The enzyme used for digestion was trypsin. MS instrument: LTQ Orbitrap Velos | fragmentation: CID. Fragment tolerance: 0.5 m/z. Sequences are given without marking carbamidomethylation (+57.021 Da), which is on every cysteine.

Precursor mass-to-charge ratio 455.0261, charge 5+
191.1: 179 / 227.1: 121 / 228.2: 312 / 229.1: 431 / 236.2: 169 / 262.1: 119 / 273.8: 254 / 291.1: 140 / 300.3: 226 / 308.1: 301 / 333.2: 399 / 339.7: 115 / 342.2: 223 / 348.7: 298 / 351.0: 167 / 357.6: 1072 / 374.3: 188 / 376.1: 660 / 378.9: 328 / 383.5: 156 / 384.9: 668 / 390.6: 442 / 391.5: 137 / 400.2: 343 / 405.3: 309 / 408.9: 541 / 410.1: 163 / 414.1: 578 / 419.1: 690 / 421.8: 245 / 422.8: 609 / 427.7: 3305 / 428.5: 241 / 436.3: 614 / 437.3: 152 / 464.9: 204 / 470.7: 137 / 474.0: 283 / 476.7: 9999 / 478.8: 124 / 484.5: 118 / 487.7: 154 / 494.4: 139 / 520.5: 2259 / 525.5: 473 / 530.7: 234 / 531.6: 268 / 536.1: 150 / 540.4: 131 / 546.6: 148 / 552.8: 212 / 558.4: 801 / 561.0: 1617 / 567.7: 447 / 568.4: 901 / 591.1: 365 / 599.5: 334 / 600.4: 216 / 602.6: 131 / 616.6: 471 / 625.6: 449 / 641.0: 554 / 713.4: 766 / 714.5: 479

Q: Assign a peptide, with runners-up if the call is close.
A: IRITDNMFCAGYKPDEGKR
Certainty: very strong, 99%

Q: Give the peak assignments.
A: y9^2 525.5 | y10^2 561.0 | y11^3 427.7 | y12^3 476.7 | y13^3 520.5 | y14^3 558.4 | b5 599.5 | b6 713.4 | b6^2 357.6

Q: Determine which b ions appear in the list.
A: b5 and b6.

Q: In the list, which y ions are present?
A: y9, y10, y11, y12, y13 and y14.